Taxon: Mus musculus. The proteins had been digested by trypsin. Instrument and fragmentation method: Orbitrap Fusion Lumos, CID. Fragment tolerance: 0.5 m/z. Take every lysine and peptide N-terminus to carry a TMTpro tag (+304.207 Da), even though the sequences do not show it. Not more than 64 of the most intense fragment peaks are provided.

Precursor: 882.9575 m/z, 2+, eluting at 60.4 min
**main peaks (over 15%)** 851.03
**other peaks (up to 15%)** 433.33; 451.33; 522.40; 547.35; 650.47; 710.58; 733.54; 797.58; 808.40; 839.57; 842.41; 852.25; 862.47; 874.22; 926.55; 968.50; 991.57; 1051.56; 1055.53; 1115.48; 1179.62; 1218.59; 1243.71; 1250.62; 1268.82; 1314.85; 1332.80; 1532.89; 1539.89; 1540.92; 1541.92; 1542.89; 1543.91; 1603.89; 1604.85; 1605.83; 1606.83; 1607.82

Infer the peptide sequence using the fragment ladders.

The neutral mass is 1763.900 Da for the 2+ precursor at m/z 882.9575.

The y ladder begins at 19.018 (water plus a proton) and is read from the C-terminus:
y1 451.33: +432.31 = K(+304.21)
y2 522.40: +71.07 = A
y3 650.47: +128.07 = Q
y4 797.58: +147.11 = possibly F, or M(+15.99)
y5 926.55: +128.97 = E
y(n) 1332.80: +406.25 = an unassigned stretch
What remains between the final y ion and the whole peptide (MH+)? 432.11 = Q with the terminal +304.21

b series, reading in from the N-terminus, initial value a proton (1.007):
b(n) 710.58: +709.57 = an unassigned stretch
b(n) 839.57: +128.99 = E
b(n) 968.50: +128.93 = E
b(n) 1243.71: +275.21 = a gap that could be F + Q, or M(+15.99) + Q
Final b -> MH+ less water: 503.19 = a gap that could be A + K(+304.21)

Across the two ladders, b 710.58 to the complement of y 1332.80: 277.46 = a gap that could be N + Y

What the steps support is Q[gap 277.46]EE[gap 147.11]QAK; they leave the rest open.

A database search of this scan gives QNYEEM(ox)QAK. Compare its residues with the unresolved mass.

277.46 Da is NY, whose residues add up to 277.106.
147.11 Da is M(ox), whose residues add up to 147.035.
Total: 1763.901 Da calculated, 1763.900 Da from the precursor.

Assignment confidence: 99%
Marked peaks:
m/z 451.33: y1
m/z 522.40: y2
m/z 650.47: y3
m/z 797.58: y4
m/z 926.55: y5
m/z 1332.80: y8
m/z 710.58: b3
m/z 839.57: b4
m/z 968.50: b5
m/z 1243.71: b7
m/z 874.22: precursor-H2O^2